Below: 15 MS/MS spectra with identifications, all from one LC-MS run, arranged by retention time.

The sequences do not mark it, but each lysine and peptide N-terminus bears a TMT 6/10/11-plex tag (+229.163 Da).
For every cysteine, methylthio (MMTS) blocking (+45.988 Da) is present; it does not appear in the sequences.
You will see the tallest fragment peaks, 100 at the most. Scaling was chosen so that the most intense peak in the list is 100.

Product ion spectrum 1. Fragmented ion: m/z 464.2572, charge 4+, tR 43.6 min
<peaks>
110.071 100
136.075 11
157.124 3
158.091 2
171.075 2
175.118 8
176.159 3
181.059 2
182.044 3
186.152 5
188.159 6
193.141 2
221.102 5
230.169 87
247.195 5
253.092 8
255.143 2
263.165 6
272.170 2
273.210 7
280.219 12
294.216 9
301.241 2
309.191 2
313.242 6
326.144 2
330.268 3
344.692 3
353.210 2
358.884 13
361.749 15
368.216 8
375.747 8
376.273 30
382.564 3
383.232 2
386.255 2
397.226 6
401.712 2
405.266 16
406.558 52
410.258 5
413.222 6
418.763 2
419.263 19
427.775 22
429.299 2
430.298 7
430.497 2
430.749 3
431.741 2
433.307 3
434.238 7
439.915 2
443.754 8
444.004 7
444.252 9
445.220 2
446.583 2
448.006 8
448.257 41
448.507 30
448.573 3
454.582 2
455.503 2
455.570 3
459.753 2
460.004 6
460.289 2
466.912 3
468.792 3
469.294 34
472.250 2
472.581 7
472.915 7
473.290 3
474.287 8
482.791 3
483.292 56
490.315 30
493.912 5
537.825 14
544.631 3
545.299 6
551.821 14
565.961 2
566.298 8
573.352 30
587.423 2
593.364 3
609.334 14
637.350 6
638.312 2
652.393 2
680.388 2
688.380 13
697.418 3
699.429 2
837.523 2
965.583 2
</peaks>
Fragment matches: 110.071 is immonium H, 136.075 is immonium Y, 230.169 is intact tag, 253.092 is int(HD), 294.216 is b1++, 368.216 is b5+++, 375.747 is b2++, 376.273 is y1, 406.558 is b6+++, 410.258 is b3-H2O++, 413.222 is y5-CH4SO++, 419.263 is b3++, 445.220 is y5++, 448.257 is p-CH4SO++++, 448.507 is p-CH4SO++++ iso1, 455.570 is b7+++, 459.753 is p-H2O++++, 460.004 is p-NH3++++, 473.290 is y2-NH3, 474.287 is b4-H2O++, 483.292 is b4++, 490.315 is y2, 551.821 is b5++, 573.352 is y3-CH4SO, 587.423 is b1, 609.334 is b6++, 637.350 is y3, 688.380 is y4-CH4SO, 837.523 is b3, 965.583 is b4
Suggested sequence: KYSQHDM(+15.99)NK (firm, 99%)
PTMs: oxidation on M7
Chemical formula: C72[13C]12H135N18[15N]3O23S
Calculated mass: 1853.0074 Da
Cleavages seen: 8 of 8
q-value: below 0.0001

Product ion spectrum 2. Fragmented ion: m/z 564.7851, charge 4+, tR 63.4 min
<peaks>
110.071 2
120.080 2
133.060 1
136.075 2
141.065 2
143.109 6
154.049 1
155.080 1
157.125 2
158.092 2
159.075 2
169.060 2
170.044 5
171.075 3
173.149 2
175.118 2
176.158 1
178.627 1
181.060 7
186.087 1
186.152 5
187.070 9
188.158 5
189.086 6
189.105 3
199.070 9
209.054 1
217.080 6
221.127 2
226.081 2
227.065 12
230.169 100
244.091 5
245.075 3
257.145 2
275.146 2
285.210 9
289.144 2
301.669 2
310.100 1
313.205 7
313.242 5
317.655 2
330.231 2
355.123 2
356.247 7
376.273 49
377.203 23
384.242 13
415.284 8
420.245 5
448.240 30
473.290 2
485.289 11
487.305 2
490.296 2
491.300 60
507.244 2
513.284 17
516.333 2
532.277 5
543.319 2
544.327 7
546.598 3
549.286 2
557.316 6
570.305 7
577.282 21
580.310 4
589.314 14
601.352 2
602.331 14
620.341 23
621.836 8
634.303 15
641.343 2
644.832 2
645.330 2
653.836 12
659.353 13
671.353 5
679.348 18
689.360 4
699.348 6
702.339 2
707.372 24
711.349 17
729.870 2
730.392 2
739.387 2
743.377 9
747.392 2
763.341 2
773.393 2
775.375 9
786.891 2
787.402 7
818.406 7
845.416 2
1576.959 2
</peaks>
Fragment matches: 159.075 is int(EG-CO), 169.060 is int(EG-H2O), 187.070 is int(EG), 189.086 is int(SE-CO), 199.070 is int(SE-H2O), 217.080 is int(SE), 227.065 is int(ED-H2O), 230.169 is intact tag, 244.091 is int(DQ), 245.075 is int(ED), 301.669 is y3-H2O++, 376.273 is y1, 377.203 is b1, 384.242 is b2-CH4SO, 415.284 is int(GK), 420.245 is a2, 448.240 is b2, 473.290 is y2-H2O, 487.305 is int(KE), 491.300 is y2, 513.284 is b3-CH4SO, 544.327 is int(EGK), 549.286 is a3, 570.305 is b4-CH4SO, 577.282 is b3, 580.310 is b7-H2O++, 589.314 is b7++, 602.331 is y3-H2O, 620.341 is y3, 634.303 is b4, 644.832 is b8-H2O++, 645.330 is b8-H2O++ iso1, 653.836 is b8++, 659.353 is int(GKED), 689.360 is y4-H2O, 699.348 is b5-CH4SO, 702.339 is b9-H2O++, 707.372 is y4, 711.349 is b9++, 730.392 is int(KEDQ), 747.392 is y9++, 763.341 is b5, 775.375 is b10++, 818.406 is y5-NH3
Suggested sequence: M(+15.99)AEGEGKEDQSEDK (firm, 99%)
PTMs: oxidation on M1
Chemical formula: C84[13C]12H157N20[15N]3O36S
Calculated mass: 2255.1196 Da
Cleavages seen: 12 of 13
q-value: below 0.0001

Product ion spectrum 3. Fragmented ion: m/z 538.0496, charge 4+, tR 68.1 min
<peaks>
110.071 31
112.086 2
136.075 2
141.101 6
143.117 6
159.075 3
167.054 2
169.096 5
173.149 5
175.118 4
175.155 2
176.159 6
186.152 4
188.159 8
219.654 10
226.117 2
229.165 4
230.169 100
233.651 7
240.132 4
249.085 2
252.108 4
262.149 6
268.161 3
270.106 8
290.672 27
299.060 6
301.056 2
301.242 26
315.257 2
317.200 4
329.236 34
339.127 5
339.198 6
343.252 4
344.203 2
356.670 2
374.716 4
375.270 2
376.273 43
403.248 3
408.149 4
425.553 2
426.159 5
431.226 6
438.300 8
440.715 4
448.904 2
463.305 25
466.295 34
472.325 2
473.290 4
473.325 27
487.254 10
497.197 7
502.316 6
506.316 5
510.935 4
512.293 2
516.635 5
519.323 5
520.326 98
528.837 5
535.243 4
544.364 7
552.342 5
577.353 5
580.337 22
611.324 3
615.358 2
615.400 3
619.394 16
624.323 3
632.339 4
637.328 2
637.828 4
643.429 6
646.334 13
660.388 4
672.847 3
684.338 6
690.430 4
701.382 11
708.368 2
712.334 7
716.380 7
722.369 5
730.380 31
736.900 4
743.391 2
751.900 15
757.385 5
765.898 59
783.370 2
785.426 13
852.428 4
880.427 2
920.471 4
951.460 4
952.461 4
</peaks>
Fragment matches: 110.071 is immonium H, 112.086 is immonium R-NH3, 141.101 is int(PA-CO), 169.096 is int(PA), 226.117 is int(PAG), 230.169 is intact tag, 233.651 is b2++, 240.132 is int(PAA), 252.108 is int(HN), 290.672 is b3++, 301.242 is a1, 329.236 is b1, 339.198 is b4++, 374.716 is b5++, 376.273 is y1, 431.226 is b10+++, 438.300 is a2, 463.305 is y2, 466.295 is b2, 487.254 is b12+++, 502.316 is y3-H2O, 510.935 is b13+++, 520.326 is y3, 552.342 is a3, 580.337 is b3, 615.358 is y10++, 619.394 is y4, 637.328 is b10-H2O++, 637.828 is b10-NH3++, 646.334 is b10++, 690.430 is y5, 701.382 is y12++, 730.380 is b12++, 736.900 is y13++, 757.385 is b13-NH3++, 765.898 is b13++, 785.426 is y14++, 920.471 is b7
Suggested sequence: VHNPAGDRNTPAAVGSK (firm, 99%)
PTMs: only the fixed ones
Chemical formula: C86[13C]8H155N27[15N]2O28
Calculated mass: 2148.1805 Da
Cleavages seen: 12 of 16
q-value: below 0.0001

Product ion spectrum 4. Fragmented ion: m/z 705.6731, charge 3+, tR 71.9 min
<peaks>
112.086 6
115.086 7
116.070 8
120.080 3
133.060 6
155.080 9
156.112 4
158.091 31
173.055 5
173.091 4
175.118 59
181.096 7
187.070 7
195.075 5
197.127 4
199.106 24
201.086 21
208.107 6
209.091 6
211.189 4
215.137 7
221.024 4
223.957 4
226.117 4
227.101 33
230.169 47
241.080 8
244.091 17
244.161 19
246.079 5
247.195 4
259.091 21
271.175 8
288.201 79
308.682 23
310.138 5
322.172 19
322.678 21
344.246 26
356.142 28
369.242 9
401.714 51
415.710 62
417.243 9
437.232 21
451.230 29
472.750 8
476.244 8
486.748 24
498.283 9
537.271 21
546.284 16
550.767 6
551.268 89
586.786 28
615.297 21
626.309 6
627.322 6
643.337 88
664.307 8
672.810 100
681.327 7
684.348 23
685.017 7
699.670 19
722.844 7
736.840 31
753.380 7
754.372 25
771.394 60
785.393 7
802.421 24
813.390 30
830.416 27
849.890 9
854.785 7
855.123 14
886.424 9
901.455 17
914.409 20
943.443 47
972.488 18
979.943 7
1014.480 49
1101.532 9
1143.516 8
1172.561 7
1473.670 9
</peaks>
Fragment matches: 112.086 is immonium R-NH3, 158.091 is y1-NH3, 173.055 is int(GD), 173.091 is int(EA-CO), 175.118 is y1, 187.070 is int(EG), 199.106 is int(PE-CO), 201.086 is int(EA), 209.091 is int(PE-H2O), 226.117 is int(QP), 227.101 is int(PE), 230.169 is intact tag, 241.080 is int(EE-H2O), 244.091 is int(DQ), 259.091 is int(EE), 271.175 is y2-NH3, 288.201 is y2, 322.172 is y5++, 322.678 is b3++, 356.142 is int(PEE), 415.710 is b5++, 417.243 is y3, 451.230 is b6++, 486.748 is b7++, 498.283 is b2-NH3, 546.284 is y4, 551.268 is b8++, 586.786 is b9++, 615.297 is b10++, 626.309 is y5-NH3, 627.322 is b3-NH3, 643.337 is y5, 672.810 is b11++, 684.348 is b4-NH3, 699.670 is p-H2O+++, 736.840 is b12++, 753.380 is y6-H2O, 754.372 is y6-NH3, 771.394 is y6, 802.421 is a5, 813.390 is b5-NH3, 830.416 is b5, 849.890 is b14++, 886.424 is y7, 901.455 is b6, 914.409 is b15++, 943.443 is y8, 972.488 is b7, 1014.480 is y9, 1101.532 is b8, 1143.516 is y10, 1172.561 is b9
Suggested sequence: REEGEAAEAGDQPEELR (firm, 99%)
PTMs: only the fixed ones
Chemical formula: C83[13C]4H140N25[15N]O35
Calculated mass: 2114.0079 Da
Cleavages seen: 13 of 16
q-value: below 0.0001

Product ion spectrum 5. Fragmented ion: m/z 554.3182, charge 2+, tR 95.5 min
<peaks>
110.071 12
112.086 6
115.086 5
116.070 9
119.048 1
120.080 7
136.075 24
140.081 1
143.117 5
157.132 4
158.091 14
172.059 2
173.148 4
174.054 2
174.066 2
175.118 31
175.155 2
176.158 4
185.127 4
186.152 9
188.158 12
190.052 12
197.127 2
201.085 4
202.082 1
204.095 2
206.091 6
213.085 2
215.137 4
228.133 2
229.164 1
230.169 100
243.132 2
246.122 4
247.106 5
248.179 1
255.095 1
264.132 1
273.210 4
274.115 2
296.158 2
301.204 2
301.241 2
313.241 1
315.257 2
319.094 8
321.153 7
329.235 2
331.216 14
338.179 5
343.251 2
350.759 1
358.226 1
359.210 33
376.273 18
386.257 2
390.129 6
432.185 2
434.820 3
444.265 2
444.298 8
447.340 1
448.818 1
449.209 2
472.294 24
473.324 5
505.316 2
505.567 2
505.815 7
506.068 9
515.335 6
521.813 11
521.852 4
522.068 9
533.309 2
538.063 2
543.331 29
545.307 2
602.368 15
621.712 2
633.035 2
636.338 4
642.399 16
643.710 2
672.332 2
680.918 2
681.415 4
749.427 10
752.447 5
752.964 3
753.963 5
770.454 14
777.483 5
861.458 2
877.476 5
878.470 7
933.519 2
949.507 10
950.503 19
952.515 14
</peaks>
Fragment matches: 112.086 is immonium R-NH3, 136.075 is immonium Y, 158.091 is y1-NH3, 175.118 is y1, 230.169 is intact tag, 321.153 is y2-NH3, 331.216 is a1, 338.179 is y2, 359.210 is b1, 444.298 is a2, 449.209 is y3-NH3, 472.294 is b2, 515.335 is a3, 543.331 is b3, 545.307 is p-H2O++, 636.338 is y5, 642.399 is b4, 749.427 is y6, 752.447 is b5-H2O, 770.454 is b5, 933.519 is b6
Suggested sequence: ELAVQYR (good, 95%)
PTMs: only the fixed ones
Chemical formula: C47[13C]4H83N12[15N]O14
Calculated mass: 1106.6287 Da
Cleavages seen: 6 of 6
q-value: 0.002

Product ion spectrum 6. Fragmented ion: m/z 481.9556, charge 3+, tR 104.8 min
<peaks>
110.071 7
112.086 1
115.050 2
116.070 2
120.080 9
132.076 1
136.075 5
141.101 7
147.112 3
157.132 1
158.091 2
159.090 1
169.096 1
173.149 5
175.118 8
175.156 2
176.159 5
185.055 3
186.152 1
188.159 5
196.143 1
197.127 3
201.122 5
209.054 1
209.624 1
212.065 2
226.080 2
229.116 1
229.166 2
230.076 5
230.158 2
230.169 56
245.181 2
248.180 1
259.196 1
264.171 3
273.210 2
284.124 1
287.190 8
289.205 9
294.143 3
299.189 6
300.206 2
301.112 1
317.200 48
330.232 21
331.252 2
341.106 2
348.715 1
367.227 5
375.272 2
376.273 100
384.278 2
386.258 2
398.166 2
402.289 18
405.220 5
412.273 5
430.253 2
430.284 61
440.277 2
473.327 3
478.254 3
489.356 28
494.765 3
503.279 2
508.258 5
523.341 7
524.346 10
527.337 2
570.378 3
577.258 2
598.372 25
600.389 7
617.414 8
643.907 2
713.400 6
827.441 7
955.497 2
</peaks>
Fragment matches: 141.101 is int(PA-CO), 169.096 is int(PA), 230.076 is int(DN), 230.169 is intact tag, 245.181 is y2++, 284.124 is int(PAD), 289.205 is a1, 301.112 is int(ADN), 317.200 is b1, 376.273 is y1, 398.166 is int(PADN), 402.289 is a2, 412.273 is b2-H2O, 430.284 is b2, 489.356 is y2, 527.337 is b3, 570.378 is a4, 598.372 is b4, 600.389 is y3-NH3, 617.414 is y3, 713.400 is b5, 827.441 is b6, 955.497 is b7
Suggested sequence: SIPADNQIK (firm, 99%)
PTMs: only the fixed ones
Chemical formula: C58[13C]8H112N14[15N]2O19
Calculated mass: 1442.8499 Da
Cleavages seen: 8 of 8
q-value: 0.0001

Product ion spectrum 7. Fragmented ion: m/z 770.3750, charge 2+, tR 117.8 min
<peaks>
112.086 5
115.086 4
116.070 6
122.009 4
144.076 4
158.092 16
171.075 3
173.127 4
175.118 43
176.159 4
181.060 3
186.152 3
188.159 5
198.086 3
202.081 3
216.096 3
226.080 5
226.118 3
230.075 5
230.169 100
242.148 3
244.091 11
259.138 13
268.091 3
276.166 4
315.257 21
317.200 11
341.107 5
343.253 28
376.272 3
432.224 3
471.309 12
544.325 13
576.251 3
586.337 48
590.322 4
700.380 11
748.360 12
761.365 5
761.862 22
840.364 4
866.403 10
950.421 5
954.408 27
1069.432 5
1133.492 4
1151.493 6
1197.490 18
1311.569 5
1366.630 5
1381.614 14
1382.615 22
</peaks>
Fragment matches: 112.086 is immonium R-NH3, 158.092 is y1-NH3, 175.118 is y1, 198.086 is int(TN-H2O), 202.081 is int(NS), 216.096 is int(TN), 230.075 is int(DN), 230.169 is intact tag, 244.091 is int(QD), 259.138 is y2-NH3, 276.166 is y2, 315.257 is a1, 343.253 is b1, 471.309 is b2, 586.337 is b3, 590.322 is y5, 700.380 is b4, 761.365 is p-H2O++, 761.862 is p-NH3++, 840.364 is y7, 950.421 is b6, 954.408 is y8, 1069.432 is y9, 1133.492 is b8-H2O, 1151.493 is b8, 1197.490 is y10
Suggested sequence: LQDNCTNSITR (firm, 99%)
PTMs: only the fixed ones
Chemical formula: C58[13C]4H107N18[15N]O22S2
Calculated mass: 1538.7384 Da
Cleavages seen: 8 of 10
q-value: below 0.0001

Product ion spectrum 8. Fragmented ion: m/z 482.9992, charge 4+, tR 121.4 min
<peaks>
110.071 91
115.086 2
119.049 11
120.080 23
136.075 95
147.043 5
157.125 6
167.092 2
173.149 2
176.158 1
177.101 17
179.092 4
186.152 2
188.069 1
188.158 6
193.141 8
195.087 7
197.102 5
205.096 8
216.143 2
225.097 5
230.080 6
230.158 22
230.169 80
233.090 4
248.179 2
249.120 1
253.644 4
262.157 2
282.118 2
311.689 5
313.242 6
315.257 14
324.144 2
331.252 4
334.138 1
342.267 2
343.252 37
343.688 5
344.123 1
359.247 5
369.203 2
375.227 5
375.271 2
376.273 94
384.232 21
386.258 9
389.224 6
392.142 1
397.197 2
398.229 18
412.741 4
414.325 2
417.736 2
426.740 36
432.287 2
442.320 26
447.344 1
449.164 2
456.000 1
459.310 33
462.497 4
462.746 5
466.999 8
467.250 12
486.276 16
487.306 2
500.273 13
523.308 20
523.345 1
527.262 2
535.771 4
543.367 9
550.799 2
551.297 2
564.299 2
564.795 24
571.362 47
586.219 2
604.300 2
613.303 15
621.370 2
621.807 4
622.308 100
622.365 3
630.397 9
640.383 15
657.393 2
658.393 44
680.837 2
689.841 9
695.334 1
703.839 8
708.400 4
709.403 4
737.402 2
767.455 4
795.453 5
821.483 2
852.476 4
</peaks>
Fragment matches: 110.071 is immonium H, 120.080 is immonium F, 136.075 is immonium Y, 167.092 is int(HG-CO), 177.101 is int(GF-CO), 195.087 is int(HG), 197.102 is int(SH-CO), 205.096 is int(GF), 225.097 is int(SH), 230.158 is y2-CH4SO++, 230.169 is intact tag, 253.644 is y2-NH3++, 262.157 is y2++, 282.118 is int(SHG), 311.689 is y3-CH4SO++, 315.257 is a1, 334.138 is int(GFE), 343.252 is b1, 343.688 is y3++, 359.247 is y1-NH3, 376.273 is y1, 389.224 is b5-H2O++, 392.142 is int(FED), 398.229 is b5++, 414.325 is a2, 417.736 is b6-H2O++, 426.740 is b6++, 442.320 is b2, 449.164 is int(GFED), 459.310 is y2-CH4SO, 466.999 is p-CH4SO++++, 467.250 is p-CH4SO++++ iso1, 500.273 is b7++, 523.308 is y2, 543.367 is a3, 564.795 is b8++, 571.362 is b3, 613.303 is b9-H2O++, 622.308 is b9++, 630.397 is a4, 640.383 is b4-H2O, 658.393 is b4, 703.839 is b10++, 737.402 is y4-CH4SO, 767.455 is a5, 795.453 is b5, 852.476 is b6
Suggested sequence: LVESHGFEDYM(+15.99)K (firm, 99%)
PTMs: oxidation on M11
Chemical formula: C81[13C]8H135N17[15N]2O26S
Calculated mass: 1927.9755 Da
Cleavages seen: 11 of 11
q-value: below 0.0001

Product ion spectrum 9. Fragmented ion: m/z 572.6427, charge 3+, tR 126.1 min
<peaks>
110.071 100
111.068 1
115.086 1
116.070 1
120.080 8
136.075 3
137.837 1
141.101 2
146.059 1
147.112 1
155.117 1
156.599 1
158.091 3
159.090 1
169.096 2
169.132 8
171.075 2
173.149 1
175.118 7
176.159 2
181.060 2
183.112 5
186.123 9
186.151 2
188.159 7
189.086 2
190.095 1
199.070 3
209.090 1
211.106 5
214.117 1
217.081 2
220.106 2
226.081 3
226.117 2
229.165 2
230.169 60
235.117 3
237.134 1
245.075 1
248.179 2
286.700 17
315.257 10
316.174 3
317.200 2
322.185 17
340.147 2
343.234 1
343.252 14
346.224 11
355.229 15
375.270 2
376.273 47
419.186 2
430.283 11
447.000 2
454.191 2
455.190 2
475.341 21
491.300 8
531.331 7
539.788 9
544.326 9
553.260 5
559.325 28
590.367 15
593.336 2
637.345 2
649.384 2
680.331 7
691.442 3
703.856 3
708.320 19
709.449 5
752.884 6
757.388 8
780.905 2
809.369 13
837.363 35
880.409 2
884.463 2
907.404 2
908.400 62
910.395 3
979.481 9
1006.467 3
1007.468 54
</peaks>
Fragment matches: 110.071 is immonium H, 189.086 is int(SE-CO), 199.070 is int(SE-H2O), 217.081 is int(SE), 230.169 is intact tag, 235.117 is int(HP), 237.134 is int(VH), 286.700 is y3++, 315.257 is a1, 343.252 is b1, 355.229 is y4++, 376.273 is y1, 430.283 is b2, 475.341 is y2, 531.331 is a3, 559.325 is b3, 680.331 is a4, 691.442 is y4-H2O, 708.320 is b4, 709.449 is y4, 809.369 is a5, 837.363 is b5, 880.409 is a6, 908.400 is b6, 1007.468 is b7
Suggested sequence: ISECEAVHPVK (firm, 99%)
PTMs: only the fixed ones
Chemical formula: C69[13C]8H128N16[15N]2O21S2
Calculated mass: 1714.9152 Da
Cleavages seen: 10 of 10
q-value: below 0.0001

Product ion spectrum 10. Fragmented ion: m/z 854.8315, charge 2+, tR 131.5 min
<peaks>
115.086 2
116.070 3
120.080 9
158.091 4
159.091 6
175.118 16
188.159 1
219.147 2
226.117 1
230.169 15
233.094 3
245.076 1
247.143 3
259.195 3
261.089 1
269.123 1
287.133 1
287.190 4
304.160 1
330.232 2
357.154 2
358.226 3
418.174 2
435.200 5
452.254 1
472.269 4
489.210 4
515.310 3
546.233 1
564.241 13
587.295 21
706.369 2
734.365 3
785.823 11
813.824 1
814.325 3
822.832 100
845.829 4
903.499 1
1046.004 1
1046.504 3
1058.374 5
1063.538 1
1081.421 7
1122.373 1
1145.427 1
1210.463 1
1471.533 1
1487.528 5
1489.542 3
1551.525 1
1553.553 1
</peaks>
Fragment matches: 120.080 is immonium F, 158.091 is y1-NH3, 175.118 is y1, 230.169 is intact tag, 259.195 is a1, 287.133 is y2-NH3, 287.190 is b1, 304.160 is y2, 330.232 is a2, 358.226 is b2, 418.174 is y3-NH3, 435.200 is y3, 472.269 is b3, 546.233 is y4-H2O, 564.241 is y4, 587.295 is b4, 706.369 is a5, 734.365 is b5, 822.832 is p-CH4SO++, 845.829 is p-H2O++, 1058.374 is y8-CH4SO, 1081.421 is b8-CH4SO, 1122.373 is y8, 1145.427 is b8, 1210.463 is b9-CH4SO
Suggested sequence: GANDFM(+15.99)CDEMER (firm, 99%)
PTMs: oxidation on M6
Chemical formula: C64[13C]4H106N17[15N]O25S4
Calculated mass: 1707.6564 Da
Cleavages seen: 9 of 11
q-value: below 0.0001

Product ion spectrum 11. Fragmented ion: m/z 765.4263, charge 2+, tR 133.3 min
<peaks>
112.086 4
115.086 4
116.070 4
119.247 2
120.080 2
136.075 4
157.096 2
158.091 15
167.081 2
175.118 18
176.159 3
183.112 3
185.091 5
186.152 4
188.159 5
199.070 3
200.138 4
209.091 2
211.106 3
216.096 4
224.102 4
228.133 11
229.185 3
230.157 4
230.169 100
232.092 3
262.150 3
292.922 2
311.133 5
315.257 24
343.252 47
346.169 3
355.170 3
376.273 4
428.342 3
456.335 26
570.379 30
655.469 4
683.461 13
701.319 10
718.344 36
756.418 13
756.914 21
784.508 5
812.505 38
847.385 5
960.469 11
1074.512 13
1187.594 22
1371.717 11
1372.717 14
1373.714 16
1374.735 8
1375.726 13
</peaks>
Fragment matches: 112.086 is immonium R-NH3, 157.096 is int(PS-CO), 158.091 is y1-NH3, 167.081 is int(PS-H2O), 175.118 is y1, 185.091 is int(PS), 200.138 is int(LN-CO), 216.096 is int(SQ), 228.133 is int(LN), 230.169 is intact tag, 232.092 is int(SGS), 262.150 is y2, 315.257 is a1, 343.252 is b1, 428.342 is a2, 456.335 is b2, 570.379 is b3, 655.469 is a4, 683.461 is b4, 701.319 is y7-NH3, 718.344 is y7, 756.418 is p-H2O++, 756.914 is p-NH3++, 784.508 is a5, 812.505 is b5, 847.385 is y8, 960.469 is y9, 1074.512 is y10, 1187.594 is y11
Suggested sequence: LLNLEPSGSQSR (firm, 99%)
PTMs: only the fixed ones
Chemical formula: C62[13C]4H113N18[15N]O22
Calculated mass: 1528.8412 Da
Cleavages seen: 7 of 11
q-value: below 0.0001

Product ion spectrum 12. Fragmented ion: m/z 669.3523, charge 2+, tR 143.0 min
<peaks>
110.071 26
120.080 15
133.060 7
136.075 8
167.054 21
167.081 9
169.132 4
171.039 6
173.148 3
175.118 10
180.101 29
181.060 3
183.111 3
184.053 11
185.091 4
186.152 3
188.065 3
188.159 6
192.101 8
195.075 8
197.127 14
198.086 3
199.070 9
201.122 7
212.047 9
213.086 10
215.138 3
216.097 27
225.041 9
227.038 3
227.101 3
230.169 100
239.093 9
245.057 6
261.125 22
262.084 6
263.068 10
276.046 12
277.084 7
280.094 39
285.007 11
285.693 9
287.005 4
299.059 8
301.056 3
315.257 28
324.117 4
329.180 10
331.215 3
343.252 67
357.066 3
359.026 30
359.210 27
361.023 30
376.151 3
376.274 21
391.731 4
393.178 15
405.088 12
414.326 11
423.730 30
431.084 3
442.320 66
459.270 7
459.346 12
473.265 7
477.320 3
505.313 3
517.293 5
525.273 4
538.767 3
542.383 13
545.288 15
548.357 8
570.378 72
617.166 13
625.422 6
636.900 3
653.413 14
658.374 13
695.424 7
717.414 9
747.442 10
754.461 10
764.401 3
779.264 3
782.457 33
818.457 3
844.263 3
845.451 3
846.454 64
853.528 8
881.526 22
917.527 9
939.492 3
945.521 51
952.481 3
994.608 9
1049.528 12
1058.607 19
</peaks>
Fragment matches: 133.060 is y1, 216.097 is y2-CH4SO, 230.169 is intact tag, 262.084 is y2-H2O, 263.068 is y2-NH3, 280.094 is y2, 315.257 is a1, 329.180 is y3-CH4SO, 343.252 is b1, 376.151 is y3-NH3, 393.178 is y3, 414.326 is a2, 442.320 is b2, 542.383 is a3, 570.378 is b3, 653.413 is b4-CH4SO, 717.414 is b4, 782.457 is b5-CH4SO, 818.457 is a5, 846.454 is b5, 881.526 is b6-CH4SO, 917.527 is a6, 945.521 is b6, 994.608 is b7-CH4SO, 1058.607 is b7
Suggested sequence: LVQM(+15.99)EVLM(+15.99)N (firm, 99%)
PTMs: oxidation on M4 and oxidation on M8
Chemical formula: C54[13C]4H101N12[15N]O18S2
Calculated mass: 1336.6934 Da
Cleavages seen: 8 of 8
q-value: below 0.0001

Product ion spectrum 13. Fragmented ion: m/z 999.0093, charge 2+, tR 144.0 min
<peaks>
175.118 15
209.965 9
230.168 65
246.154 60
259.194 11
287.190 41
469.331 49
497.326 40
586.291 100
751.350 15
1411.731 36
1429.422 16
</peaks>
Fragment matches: 175.118 is y1, 230.168 is intact tag, 246.154 is y2, 259.194 is a1, 287.190 is b1, 469.331 is a3, 497.326 is b3, 586.291 is y5, 1411.731 is b12
Suggested sequence: GPLPPGFSTVNDPQDAR (good, 90%)
PTMs: only the fixed ones
Chemical formula: C85[13C]4H138N23[15N]O28
Calculated mass: 1996.0217 Da
Cleavages seen: 5 of 16
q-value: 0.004

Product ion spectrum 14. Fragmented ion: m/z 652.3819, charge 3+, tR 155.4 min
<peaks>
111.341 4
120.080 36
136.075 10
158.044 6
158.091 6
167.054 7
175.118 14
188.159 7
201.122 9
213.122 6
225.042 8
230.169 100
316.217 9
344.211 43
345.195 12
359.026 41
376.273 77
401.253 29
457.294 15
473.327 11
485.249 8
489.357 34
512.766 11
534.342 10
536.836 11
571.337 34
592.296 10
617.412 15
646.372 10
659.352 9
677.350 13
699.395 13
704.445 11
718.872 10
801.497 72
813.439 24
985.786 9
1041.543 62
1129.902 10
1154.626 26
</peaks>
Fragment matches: 230.169 is intact tag, 316.217 is a1, 344.211 is b1, 376.273 is y1, 401.253 is y5++, 457.294 is b2, 489.357 is y2, 571.337 is b3, 617.412 is y3, 646.372 is p-H2O+++, 699.395 is b4, 704.445 is y4, 801.497 is y5, 813.439 is b5, 1041.543 is b7, 1154.626 is b8
Suggested sequence: NLNQNLDLPSQIK (firm, 99%)
PTMs: only the fixed ones
Chemical formula: C80[13C]8H149N21[15N]2O26
Calculated mass: 1954.1253 Da
Cleavages seen: 11 of 12
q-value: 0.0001

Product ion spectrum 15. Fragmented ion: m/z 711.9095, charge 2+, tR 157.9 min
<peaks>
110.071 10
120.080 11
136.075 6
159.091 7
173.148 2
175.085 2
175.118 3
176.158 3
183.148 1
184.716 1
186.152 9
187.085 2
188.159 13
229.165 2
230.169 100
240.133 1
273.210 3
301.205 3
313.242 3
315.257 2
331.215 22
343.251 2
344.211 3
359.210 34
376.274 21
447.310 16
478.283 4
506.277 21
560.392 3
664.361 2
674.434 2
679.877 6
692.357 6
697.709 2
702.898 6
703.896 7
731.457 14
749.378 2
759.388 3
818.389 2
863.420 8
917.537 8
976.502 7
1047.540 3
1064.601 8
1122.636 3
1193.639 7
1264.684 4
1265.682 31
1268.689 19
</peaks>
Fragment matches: 120.080 is immonium F, 159.091 is immonium W, 230.169 is intact tag, 331.215 is a1, 359.210 is b1, 376.274 is y1, 447.310 is y2, 478.283 is a2, 506.277 is b2, 560.392 is y3, 664.361 is a3, 674.434 is y4, 692.357 is b3, 702.898 is p-H2O++, 731.457 is y5, 749.378 is b4, 863.420 is b5, 917.537 is y6, 976.502 is b6, 1047.540 is b7, 1064.601 is y7
Suggested sequence: EFWGNIAK (firm, 99%)
PTMs: only the fixed ones
Chemical formula: C62[13C]8H105N13[15N]2O16
Calculated mass: 1421.8073 Da
Cleavages seen: 7 of 7
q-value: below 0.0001

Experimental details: Species in the dataset: Mus musculus and Rattus norvegicus. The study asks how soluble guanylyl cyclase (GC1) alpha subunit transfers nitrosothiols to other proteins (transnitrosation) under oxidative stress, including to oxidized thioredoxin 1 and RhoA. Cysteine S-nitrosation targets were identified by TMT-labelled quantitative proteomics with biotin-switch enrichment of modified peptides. Protein cleavage by trypsin. The instrument used was Q Exactive HF.